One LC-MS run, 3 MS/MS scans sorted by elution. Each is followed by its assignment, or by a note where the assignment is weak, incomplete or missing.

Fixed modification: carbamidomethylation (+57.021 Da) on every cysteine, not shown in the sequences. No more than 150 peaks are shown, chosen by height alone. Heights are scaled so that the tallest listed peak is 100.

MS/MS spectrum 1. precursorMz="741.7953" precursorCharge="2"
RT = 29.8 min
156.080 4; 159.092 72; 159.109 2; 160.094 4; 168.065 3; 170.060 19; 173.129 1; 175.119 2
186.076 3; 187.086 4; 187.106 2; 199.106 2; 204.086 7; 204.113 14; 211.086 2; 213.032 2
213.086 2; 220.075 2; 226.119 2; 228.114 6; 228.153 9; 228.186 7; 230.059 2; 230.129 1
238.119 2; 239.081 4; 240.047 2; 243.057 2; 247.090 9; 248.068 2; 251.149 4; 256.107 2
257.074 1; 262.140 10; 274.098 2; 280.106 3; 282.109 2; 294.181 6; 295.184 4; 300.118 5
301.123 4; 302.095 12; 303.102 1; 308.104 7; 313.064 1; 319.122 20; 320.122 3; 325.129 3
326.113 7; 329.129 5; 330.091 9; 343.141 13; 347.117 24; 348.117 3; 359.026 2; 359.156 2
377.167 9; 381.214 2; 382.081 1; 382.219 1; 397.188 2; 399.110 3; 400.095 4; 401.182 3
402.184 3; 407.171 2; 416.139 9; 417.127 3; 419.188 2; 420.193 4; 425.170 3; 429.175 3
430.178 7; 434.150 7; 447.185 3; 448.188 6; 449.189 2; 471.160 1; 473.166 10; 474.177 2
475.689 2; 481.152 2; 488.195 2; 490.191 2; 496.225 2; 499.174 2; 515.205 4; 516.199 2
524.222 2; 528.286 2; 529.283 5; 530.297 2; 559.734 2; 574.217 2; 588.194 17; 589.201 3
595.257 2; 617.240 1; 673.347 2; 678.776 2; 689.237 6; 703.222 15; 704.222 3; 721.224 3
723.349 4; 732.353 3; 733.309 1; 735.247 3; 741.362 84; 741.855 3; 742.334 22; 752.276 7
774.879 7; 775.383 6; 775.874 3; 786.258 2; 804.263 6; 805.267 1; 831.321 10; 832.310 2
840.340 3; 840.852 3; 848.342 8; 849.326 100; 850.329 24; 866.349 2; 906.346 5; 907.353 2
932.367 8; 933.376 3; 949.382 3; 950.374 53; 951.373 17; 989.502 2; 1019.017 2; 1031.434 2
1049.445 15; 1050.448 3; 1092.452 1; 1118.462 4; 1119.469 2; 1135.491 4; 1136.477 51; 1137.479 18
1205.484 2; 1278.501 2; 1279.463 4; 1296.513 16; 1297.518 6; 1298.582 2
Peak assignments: no assignments
Top hit: not identified

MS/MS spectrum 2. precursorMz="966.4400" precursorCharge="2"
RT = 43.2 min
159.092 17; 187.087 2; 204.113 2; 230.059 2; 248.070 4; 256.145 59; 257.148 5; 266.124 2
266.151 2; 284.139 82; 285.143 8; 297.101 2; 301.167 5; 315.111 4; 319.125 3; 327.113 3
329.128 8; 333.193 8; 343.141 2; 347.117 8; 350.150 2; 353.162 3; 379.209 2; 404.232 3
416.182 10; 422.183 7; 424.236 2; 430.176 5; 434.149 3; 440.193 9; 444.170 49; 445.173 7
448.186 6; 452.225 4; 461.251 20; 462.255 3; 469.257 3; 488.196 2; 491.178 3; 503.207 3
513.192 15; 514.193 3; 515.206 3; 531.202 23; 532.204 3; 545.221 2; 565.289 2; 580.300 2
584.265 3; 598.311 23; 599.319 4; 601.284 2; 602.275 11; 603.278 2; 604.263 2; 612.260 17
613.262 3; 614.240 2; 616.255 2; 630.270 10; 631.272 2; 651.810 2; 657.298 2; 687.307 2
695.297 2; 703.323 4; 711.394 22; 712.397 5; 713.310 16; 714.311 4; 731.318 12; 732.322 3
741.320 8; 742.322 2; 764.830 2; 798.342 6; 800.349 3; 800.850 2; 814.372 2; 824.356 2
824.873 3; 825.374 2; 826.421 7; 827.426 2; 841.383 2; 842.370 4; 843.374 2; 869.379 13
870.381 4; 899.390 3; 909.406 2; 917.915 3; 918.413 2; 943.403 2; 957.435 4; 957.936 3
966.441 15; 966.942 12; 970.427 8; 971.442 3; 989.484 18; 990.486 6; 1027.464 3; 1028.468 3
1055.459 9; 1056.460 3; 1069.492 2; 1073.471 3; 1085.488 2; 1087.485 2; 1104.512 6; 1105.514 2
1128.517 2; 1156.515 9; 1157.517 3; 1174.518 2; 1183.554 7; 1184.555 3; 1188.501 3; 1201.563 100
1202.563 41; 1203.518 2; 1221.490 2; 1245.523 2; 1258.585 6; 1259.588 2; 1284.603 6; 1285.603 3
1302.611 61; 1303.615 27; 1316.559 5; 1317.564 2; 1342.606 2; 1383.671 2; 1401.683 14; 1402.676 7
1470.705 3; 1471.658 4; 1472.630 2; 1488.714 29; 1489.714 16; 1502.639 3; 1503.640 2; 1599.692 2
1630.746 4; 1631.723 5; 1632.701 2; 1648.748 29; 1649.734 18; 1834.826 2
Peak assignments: 333.193 -> y2 +WK, 404.232 -> y3 +A, 461.251 -> y4 +G, 598.311 -> y5 +H, 711.394 -> y6 +L, 826.421 -> y7 +D, 989.484 -> y8 +Y, 1104.512 -> y9 +D, 1201.563 -> y10 +P, 601.284 -> y10++, 1302.611 -> y11 +T, 651.810 -> y11++, 1401.683 -> y12 +V, 1488.714 -> y13 +S, 1648.748 -> y14 +C, 824.873 -> y14++, 1834.826 -> y15 +W, 917.915 -> y15++, 284.139 -> b2 +PW, 444.170 -> b3 +C, 531.202 -> b4 +S, 630.270 -> b5 +V, 731.318 -> b6 +T, 943.403 -> b8 +PD, 1221.490 -> b10 +YD, 764.830 -> b13++ +LHG, 1599.692 -> b14 +A, 800.349 -> b14++, 1087.485 -> y9-NH3, 1183.554 -> y10-H2O, 1284.603 -> y11-H2O, 1383.671 -> y12-H2O, 1470.705 -> y13-H2O, 1630.746 -> y14-H2O, 1631.723 -> y14-NH3, 909.406 -> y15-NH3++, 513.192 -> b4-H2O, 612.260 -> b5-H2O, 713.310 -> b6-H2O, 1316.559 -> b11-H2O, 256.145 -> a2, 503.207 -> a4, 602.275 -> a5, 703.323 -> a6, 957.435 -> p-H2O++, 966.441 -> p++, 230.059 -> int(CS-H2O), 248.070 -> int(CS), 266.124 -> int(HGA), 319.125 -> int(WC-CO), 347.117 -> int(WC), 379.209 -> int(LHGA), 434.149 -> int(WCS), 448.186 -> int(CSVT), 491.178 -> int(PDYD), 604.263 -> int(PDYDL), 741.320 -> int(PDYDLH), 159.092 -> imm(W), 257.148 -> a2 M+1, 285.143 -> b2 M+1, 445.173 -> b3 M+1, 462.255 -> y4 M+1, 514.193 -> b4-H2O M+1, 532.204 -> b4 M+1, 599.319 -> y5 M+1, 603.278 -> a5 M+1, 613.262 -> b5-H2O M+1, 631.272 -> b5 M+1, 712.397 -> y6 M+1, 714.311 -> b6-H2O M+1, 732.322 -> b6 M+1, 742.322 -> int(PDYDLH) M+1, 800.850 -> b14++ M+1, 825.374 -> y14++ M+1, 827.426 -> y7 M+1, 918.413 -> y15++ M+1, 957.936 -> p-H2O++ M+1, 966.942 -> p++ M+1, 990.486 -> y8 M+1, 1105.514 -> y9 M+1, 1184.555 -> y10-H2O M+1, 1202.563 -> y10 M+1, 1285.603 -> y11-H2O M+1, 1303.615 -> y11 M+1, 1317.564 -> b11-H2O M+1, 1402.676 -> y12 M+1, 1489.714 -> y13 M+1
Top hit: PWCSVTPDYDLHGAWK (almost certain, 99%)
Mods: only the fixed ones
Elemental formula: C89H122N22O25S
Calculated mass: 1930.8672 Da
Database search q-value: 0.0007
Order taken from the database: W15-K16

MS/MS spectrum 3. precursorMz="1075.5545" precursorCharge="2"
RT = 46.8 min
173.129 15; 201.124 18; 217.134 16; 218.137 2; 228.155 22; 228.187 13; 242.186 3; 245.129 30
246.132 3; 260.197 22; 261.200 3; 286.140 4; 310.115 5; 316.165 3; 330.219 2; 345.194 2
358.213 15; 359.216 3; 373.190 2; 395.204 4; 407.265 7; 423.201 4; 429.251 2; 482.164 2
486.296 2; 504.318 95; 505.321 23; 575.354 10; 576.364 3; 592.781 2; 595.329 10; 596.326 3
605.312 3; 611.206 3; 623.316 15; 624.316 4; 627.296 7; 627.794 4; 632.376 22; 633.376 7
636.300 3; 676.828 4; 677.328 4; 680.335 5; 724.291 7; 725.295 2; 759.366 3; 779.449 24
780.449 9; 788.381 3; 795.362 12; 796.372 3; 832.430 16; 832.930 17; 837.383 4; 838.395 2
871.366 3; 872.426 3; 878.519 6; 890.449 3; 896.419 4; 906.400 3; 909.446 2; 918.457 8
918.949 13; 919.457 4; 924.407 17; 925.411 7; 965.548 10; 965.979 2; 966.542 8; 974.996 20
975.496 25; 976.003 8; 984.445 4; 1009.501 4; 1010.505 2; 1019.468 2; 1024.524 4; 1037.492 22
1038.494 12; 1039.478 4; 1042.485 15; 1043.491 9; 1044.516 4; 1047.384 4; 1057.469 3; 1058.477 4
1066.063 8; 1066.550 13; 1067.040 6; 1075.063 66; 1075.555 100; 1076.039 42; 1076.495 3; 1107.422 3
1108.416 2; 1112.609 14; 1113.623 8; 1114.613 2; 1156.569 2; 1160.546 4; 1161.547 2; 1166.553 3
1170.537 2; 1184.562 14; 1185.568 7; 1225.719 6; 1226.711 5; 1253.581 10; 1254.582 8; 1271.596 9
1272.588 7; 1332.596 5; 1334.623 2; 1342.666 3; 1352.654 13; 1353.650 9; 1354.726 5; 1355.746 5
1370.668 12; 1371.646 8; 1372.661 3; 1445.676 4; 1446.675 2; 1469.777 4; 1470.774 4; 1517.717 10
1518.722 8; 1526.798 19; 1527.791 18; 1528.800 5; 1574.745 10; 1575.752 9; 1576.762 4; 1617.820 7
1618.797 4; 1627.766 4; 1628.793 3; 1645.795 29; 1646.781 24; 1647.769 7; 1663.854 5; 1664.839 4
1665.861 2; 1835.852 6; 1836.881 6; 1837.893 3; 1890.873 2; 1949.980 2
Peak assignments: 260.197 -> y2 +LK, 407.265 -> y3 +F, 504.318 -> y4 +P, 575.354 -> y5 +A, 632.376 -> y6 +G, 779.449 -> y7 +F, 878.519 -> y8 +V, 965.548 -> y9 +S, 1112.609 -> y10 +F, 1225.719 -> y11 +I, 1354.726 -> y12 +E, 1469.777 -> y13 +D, 1526.798 -> y14 +G, 1663.854 -> y15 +H, 832.430 -> y15++, 918.457 -> y17++ +GD, 974.996 -> y18++ +I, 1024.524 -> y19++ +V, 201.124 -> b2 +TV, 623.316 -> b6, 680.335 -> b7 +G, 795.362 -> b8 +D, 924.407 -> b9 +E, 1037.492 -> b10 +I, 1184.562 -> b11 +F, 592.781 -> b11++, 1271.596 -> b12 +S, 636.300 -> b12++, 1370.668 -> b13 +V, 1517.717 -> b14 +F, 759.366 -> b14++, 1574.745 -> b15 +G, 1645.795 -> b16 +A, 242.186 -> y2-H2O, 909.446 -> y17-H2O++, 965.979 -> y18-H2O++, 605.312 -> b6-H2O, 906.400 -> b9-H2O, 1019.468 -> b10-H2O, 1166.553 -> b11-H2O, 1253.581 -> b12-H2O, 627.296 -> b12-H2O++, 1352.654 -> b13-H2O, 676.828 -> b13-H2O++, 1627.766 -> b16-H2O, 173.129 -> a2, 1009.501 -> a10, 1156.569 -> a11, 1342.666 -> a13, 1066.063 -> p-H2O++, 1066.550 -> p-NH3++, 217.134 -> int(PF-CO), 245.129 -> int(PF), 286.140 -> int(IGD), 310.115 -> int(GDH), 316.165 -> int(APF), 358.213 -> int(PFL), 373.190 -> int(FGAP), 423.201 -> int(IGDH), 429.251 -> int(APFL), 218.137 -> int(PF-CO) M+1, 246.132 -> int(PF) M+1, 261.200 -> y2 M+1, 359.216 -> int(PFL) M+1, 505.321 -> y4 M+1, 624.316 -> b6 M+1, 627.794 -> b12-H2O++ M+1, 633.376 -> y6 M+1, 677.328 -> b13-H2O++ M+1, 780.449 -> y7 M+1, 796.372 -> b8 M+1, 832.930 -> y15++ M+1, 925.411 -> b9 M+1, 975.496 -> y18++ M+1, 976.003 -> y18++ M+2, 1010.505 -> a10 M+1, 1038.494 -> b10 M+1, 1185.568 -> b11 M+1, 1254.582 -> b12-H2O M+1, 1353.650 -> b13-H2O M+1, 1470.774 -> y13 M+1, 1518.722 -> b14 M+1, 1527.791 -> y14 M+1, 1528.800 -> y14 M+2, 1575.752 -> b15 M+1, 1576.762 -> b15 M+2
Top hit: TVIGDHGDEIFSVFGAPFLK picked at isotope +1 (almost certain, 99%)
Mods: none
Elemental formula: C101H149N23O29
Calculated mass: 2148.0892 Da
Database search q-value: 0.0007
Order taken from the database: G4-D5, L19-K20

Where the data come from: Organism: Equus caballus. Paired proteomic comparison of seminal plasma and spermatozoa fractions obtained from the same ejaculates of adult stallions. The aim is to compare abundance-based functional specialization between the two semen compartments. Recorded for this sample: material: seminal plasma. Digest: trypsin. Instrument used: Q Exactive HF. Fragmentation used: HCD.